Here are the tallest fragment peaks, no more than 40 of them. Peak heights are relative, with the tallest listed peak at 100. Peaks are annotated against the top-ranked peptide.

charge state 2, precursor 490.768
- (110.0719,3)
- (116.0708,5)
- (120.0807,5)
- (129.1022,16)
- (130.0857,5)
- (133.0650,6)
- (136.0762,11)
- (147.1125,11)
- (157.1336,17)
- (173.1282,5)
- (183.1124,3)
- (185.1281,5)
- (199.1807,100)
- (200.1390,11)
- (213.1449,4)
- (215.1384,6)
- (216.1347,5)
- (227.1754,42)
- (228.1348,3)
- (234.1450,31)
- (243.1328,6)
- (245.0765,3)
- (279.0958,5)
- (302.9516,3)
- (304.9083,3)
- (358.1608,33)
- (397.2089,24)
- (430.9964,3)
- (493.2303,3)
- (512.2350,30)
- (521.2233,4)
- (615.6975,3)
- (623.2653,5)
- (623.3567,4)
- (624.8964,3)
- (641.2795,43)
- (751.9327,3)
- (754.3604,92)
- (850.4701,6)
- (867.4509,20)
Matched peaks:
mz,ion
147.1125,y1+ +K
234.1450,y2+ +S
397.2089,y3+ +Y
512.2350,y4+ +D
641.2795,y5+ +E
754.3604,y6+ +I
867.4509,y7+ +L
227.1754,b2+ +LL
129.1022,y1-H2O+
130.0857,y1-NH3+
216.1347,y2-H2O+
623.2653,y5-H2O+
199.1807,a2+
215.1384,int. IE-CO
243.1328,int. IE
245.0765,int. ED
279.0958,int. DY
358.1608,int. IED
521.2233,int. IEDY
136.0762,immonium Y
Proposed peptide: LLIEDYSK
Probability: 0.99
Not ruled out: n/a
Chemical formula: C45H73N9O15 | Matched intensity: 83% | Organism: Clostridioides difficile | Precursor neutral mass: 979.521 Da | Order not shown by the fragments: none

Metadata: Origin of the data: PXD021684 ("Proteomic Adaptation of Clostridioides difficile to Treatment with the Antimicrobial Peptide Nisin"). organism=Clostridioides difficile 630. Recorded for this sample: strain: 630Δerm; genotype: wild type; material: cells; medium: brain heart infusion; treatment: none (control, before nisin); time: 0 min; extract: membrane fraction; method: Q Exactive, top10 DDA. For digestion, trypsin was used. Fragmentation by HCD.